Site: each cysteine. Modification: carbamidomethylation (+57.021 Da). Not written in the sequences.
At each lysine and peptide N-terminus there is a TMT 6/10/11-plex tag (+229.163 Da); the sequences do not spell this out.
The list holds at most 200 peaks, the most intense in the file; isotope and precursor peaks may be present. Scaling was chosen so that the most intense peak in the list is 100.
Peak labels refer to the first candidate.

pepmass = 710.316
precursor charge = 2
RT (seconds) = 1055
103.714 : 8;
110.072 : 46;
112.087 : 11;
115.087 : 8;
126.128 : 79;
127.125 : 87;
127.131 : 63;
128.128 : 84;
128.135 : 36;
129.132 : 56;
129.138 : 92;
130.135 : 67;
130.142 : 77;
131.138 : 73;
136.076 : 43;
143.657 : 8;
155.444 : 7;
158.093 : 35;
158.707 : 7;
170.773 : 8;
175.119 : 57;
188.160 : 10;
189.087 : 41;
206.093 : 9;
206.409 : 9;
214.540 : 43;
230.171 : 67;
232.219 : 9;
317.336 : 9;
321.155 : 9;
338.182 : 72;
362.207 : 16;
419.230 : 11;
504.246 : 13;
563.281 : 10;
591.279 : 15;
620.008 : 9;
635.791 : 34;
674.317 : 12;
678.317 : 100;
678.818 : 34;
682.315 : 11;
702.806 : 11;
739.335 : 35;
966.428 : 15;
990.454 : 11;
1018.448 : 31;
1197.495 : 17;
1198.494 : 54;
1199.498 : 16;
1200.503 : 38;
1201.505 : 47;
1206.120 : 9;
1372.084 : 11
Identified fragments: y1 at 175.119, y2 at 338.182, y5 at 682.315, b2 at 504.246, b3 at 591.279, y1-NH3 at 158.093, y2-NH3 at 321.155, y8-CH4SO at 966.428, b4-CH4SO at 674.317, b7-CH4SO at 1018.448, a1 at 362.207, a3 at 563.281, precursor-CH4SO 2+ at 678.317, immonium R-NH3 at 112.087, immonium Y at 136.076, whole tag at 230.171, tag reporter at 126.128, tag reporter at 127.125, tag reporter at 127.131, tag reporter at 128.128, tag reporter at 128.135, tag reporter at 129.132, tag reporter at 129.138, tag reporter at 130.135, tag reporter at 130.142, tag reporter at 131.138, precursor-CH4SO 2+ isotope at 678.818
Peptide: CNSM(+15.99)QSEYR - 99%
Bond coverage: 5 of 8 | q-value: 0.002

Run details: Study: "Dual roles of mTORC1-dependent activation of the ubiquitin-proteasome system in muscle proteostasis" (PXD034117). Taxonomy: Mus musculus. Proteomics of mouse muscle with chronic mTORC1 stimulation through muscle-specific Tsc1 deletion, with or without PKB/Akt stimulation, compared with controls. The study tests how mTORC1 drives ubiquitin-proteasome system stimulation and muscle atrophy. Sample details: material: skeletal muscle. Proteolysis was carried out with trypsin. Measurements were performed with Q Exactive HF as the instrument.